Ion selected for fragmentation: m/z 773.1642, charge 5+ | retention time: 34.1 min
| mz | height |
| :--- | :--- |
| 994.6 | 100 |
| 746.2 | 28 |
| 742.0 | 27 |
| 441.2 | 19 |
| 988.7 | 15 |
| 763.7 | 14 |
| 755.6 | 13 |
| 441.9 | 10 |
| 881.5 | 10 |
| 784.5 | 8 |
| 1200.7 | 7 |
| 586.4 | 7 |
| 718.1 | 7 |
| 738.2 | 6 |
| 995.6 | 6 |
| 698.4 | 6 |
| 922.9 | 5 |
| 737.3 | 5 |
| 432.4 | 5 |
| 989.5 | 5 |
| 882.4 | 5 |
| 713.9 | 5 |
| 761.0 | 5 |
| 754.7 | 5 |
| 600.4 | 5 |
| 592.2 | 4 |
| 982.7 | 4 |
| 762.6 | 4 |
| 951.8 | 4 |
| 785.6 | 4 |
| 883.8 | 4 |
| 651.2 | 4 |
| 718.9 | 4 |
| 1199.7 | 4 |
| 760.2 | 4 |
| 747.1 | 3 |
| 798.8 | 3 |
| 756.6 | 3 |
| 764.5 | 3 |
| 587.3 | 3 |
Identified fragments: 586.4 [y5], 784.5 [y7], 881.5 [y8], 441.2 [y8^2], 761.0 [b13^2], 994.6 [b26^3], 587.3 [y5+i], 785.6 [y7+i], 882.4 [y8+i]
Peptide call: NRPGLSYHYAHSHLAEEEGEDKEDSQPPTPVSQR selected as M+1 - probable
PTMs: none; Calculated mass: 3859.7786 Da; Backbone bonds with an ion: 4 of 33; From protein: Double PHD fingers 2 (Dpf2, A0ABK0LDI8); Position in protein: 234-267; Protein's organism: Rattus norvegicus; Neutral mass: 3860.785 Da (M+1 peak); Order taken from the database: N1-H13, L14-Q26, P28-T29, P30-R34

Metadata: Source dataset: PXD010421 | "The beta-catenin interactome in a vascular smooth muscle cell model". Organism: Rattus norvegicus. Recorded for this sample: strain: A10 (ATCC CRL-1476); material: aortic vascular smooth muscle cells; medium: high glucose DMEM with 10% fetal bovine serum; treatment: anti-beta-catenin antibody pull-down; extract: immunoprecipitate eluate. The protein sample was treated with trypsin for digestion. Precursors were fragmented using CID; instrument: LTQ Orbitrap Elite. Fragments were measured at unit resolution, so match them within 0.5 m/z.